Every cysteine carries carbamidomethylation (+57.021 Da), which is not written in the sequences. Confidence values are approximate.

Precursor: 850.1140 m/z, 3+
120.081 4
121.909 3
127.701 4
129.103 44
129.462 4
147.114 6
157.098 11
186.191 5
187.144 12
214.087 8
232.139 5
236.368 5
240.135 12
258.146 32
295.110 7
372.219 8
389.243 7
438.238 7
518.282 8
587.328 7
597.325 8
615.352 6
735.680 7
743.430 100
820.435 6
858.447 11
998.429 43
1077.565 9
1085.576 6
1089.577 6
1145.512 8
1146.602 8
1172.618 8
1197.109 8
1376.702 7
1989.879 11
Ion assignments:
y1 +K: 147.11
y3 +IE: 389.24
y4 +E: 518.28
y6 +PK: 743.43
y6++: 372.22
y7 +D: 858.45
y9 +NL: 1085.58
y10 +S: 1172.62
y19++: 1089.58
b2 +GV: 157.10
b3 +T: 258.15
b10: 1077.57
b13 +LAD: 1376.70
b3-H2O: 240.14
b11-NH3++: 587.33
a2: 129.10
internal-PKEIE: 597.33
Proposed peptide: GVTLEQLHAQLADSNLDPKEIEK
How sure: 99%
Molecular formula: C110H182N30O39 | Mass error: +0.8 ppm | Explained intensity: 64% | Bond coverage: 11 of 22 | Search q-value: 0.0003 | Source protein: Valine--tRNA ligase (LOC113491923, A0A7E5V9I1) | Organism: Trichoplusia ni | Measured neutral mass: 2547.320 Da

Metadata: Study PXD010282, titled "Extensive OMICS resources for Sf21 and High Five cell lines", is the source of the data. The study covers Spodoptera frugiperda and Trichoplusia ni. The sample: strain: High Five; material: cells; extract: tryptic peptides, high pH reversed-phase prefractionated; method: MaxQuant Andromeda peak list, HCD FTMS. Peptides were produced with trypsin as the protease. Processing: isotope clusters collapsed and converted to charge 1; other peaks left as measured.